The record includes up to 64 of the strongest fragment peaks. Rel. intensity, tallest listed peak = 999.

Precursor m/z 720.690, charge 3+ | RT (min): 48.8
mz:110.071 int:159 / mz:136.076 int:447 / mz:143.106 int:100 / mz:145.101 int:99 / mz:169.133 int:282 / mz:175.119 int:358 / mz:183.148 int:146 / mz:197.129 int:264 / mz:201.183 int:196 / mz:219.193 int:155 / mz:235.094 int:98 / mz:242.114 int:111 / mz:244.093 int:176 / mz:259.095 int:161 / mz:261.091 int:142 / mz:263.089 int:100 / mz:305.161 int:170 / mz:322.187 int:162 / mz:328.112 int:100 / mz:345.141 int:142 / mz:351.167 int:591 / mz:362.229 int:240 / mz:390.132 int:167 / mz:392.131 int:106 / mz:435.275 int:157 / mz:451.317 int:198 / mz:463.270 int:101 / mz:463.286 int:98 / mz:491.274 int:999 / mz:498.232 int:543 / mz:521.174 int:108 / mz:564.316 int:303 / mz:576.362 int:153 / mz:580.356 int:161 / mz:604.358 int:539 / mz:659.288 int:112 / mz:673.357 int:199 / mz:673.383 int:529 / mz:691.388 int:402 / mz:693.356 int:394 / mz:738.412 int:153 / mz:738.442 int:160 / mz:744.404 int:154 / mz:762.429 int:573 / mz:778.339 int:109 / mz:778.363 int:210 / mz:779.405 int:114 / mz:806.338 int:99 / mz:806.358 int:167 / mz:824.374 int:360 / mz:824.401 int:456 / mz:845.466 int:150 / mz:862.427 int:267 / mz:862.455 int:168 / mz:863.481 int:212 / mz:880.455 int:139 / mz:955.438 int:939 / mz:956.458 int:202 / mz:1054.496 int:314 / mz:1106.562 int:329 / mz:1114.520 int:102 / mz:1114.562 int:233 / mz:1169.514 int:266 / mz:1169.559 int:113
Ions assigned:
* 175.119 = y1 +R
* 322.187 = y2 +F
* 435.275 = y3 +I
* 564.316 = y4 +E
* 693.356 = y5 +E
* 824.401 = y6 +M
* 955.438 = y7 +M
* 1054.496 = y8 +V
* 1169.514 = y9 +D
* 362.229 = b1 +(itraq8)-G
* 491.274 = b2 +E
* 604.358 = b3 +I
* 691.388 = b4 +S
* 762.429 = b5 +A
* 863.481 = b6 +T
* 1106.562 = b8 +QD
* 305.161 = y2-NH3
* 673.383 = b4-H2O
* 845.466 = b6-H2O
* 463.286 = a2
* 576.362 = a3
* 235.094 = int. MM-CO
* 244.093 = int. QD
* 259.095 = int. EE
* 261.091 = int. ME
* 263.089 = int. MM
* 345.141 = int. TQD
* 390.132 = int. MEE
* 392.131 = int. MME
* 521.174 = int. MMEE
Possible sequences:
1) (itraq8)-GEISATQDVMMEEIFR | 99%
PTMs: an iTRAQ 8-plex tag on the N-terminus | Molecular formula: C85[13C]7H150N23[15N]O31S2 | Theoretical neutral mass: 2159.0545 Da | Backbone bonds with an ion: 15 of 15 | From protein: Bleomycin hydrolase (BLMH, A0ABI8A9U7) | Protein positions: 203-218 | Taxon: Felis catus

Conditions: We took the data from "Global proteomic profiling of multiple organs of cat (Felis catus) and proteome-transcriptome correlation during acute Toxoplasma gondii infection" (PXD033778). Derived from Felis catus. Digested with trypsin. What were the spectra measured on? TripleTOF 5600.